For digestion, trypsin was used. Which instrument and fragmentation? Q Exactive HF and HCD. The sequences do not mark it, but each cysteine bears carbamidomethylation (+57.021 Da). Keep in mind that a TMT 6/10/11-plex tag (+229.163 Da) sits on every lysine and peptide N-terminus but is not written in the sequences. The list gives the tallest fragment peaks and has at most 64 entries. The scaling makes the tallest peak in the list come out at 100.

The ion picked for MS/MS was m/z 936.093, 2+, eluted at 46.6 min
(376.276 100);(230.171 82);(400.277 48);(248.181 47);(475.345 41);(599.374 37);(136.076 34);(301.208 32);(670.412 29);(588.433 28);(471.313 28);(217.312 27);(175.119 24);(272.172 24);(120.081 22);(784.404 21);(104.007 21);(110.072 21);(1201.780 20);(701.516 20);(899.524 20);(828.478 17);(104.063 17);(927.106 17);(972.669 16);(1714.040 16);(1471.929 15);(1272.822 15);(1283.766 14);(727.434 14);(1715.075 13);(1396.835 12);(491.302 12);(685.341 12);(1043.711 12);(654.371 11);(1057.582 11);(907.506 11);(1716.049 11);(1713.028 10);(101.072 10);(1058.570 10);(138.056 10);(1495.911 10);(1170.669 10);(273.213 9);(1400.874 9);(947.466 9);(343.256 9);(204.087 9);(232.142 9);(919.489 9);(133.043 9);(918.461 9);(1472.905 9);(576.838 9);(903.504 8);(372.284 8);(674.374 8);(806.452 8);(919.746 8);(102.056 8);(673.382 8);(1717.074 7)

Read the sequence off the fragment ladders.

The precursor ion (m/z 936.093, charge 2+) has a neutral mass of 1870.171 Da.

Starting from water plus a proton (19.018), the y series reads from the C-terminus:
y1 376.276: +357.258 = K(+229.16)
y2 475.345: +99.069 = V
y3 588.433: +113.088 = L/I
y4 701.516: +113.083 = L/I
y? 972.669: +271.153 = residues not identified by this step
y? 1043.711: +71.042 = A
y? 1201.780: +158.069 = possibly A + S, or G + T (order not shown)
y? 1272.822: +71.042 = A
y? 1400.874: +128.052 = Q
y? 1471.929: +71.055 = A
What remains between the final y ion and the whole peptide (MH+)? 399.25 = possibly A + V, or G + L/I, after taking off the terminal +229.16 (order not shown)

b-ion series, N-terminus onward, starting at 1.007 (a proton):
b1 301.208: +300.201 = A with the terminal +229.16
b2 400.277: +99.069 = V
b3 471.313: +71.036 = A
b4 599.374: +128.061 = Q
b5 670.412: +71.038 = A
b6 727.434: +57.022 = G
b7 828.478: +101.044 = T
b8 899.524: +71.046 = A
b10 1057.582: +158.058 = possibly A + S, or G + T (order not shown)
b11 1170.669: +113.087 = L/I
b12 1283.766: +113.097 = L/I
b13 1396.835: +113.069 = L/I
b14 1495.911: +99.076 = V
Mass difference, last b ion to MH+ minus H2O: 357.26 = K(+229.16)

Reading, N- to C-terminus: AVAQAGTA(158.058 Da)LLLVK (unresolved stretches are given as masses). Any L could be I.

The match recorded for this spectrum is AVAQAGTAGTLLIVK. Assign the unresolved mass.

GT accounts for the 158.058 gap (calc. 158.069).
The peptide's calculated mass is 1870.166 Da.

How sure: almost certain
Explained peaks: y1 (376.276), y2 (475.345), y3 (588.433), y4 (701.516), y7 (972.669), y8 (1043.711), y10 (1201.780), y11 (1272.822), y12 (1400.874), y13 (1471.929), b1 (301.208), b2 (400.277), b3 (471.313), b4 (599.374), b5 (670.412), b6 (727.434), b7 (828.478), b8 (899.524), b10 (1057.582), b11 (1170.669), b12 (1283.766), b13 (1396.835), b14 (1495.911), a1 (273.213), a2 (372.284), immonium Q (101.072), cleaved tag (230.171)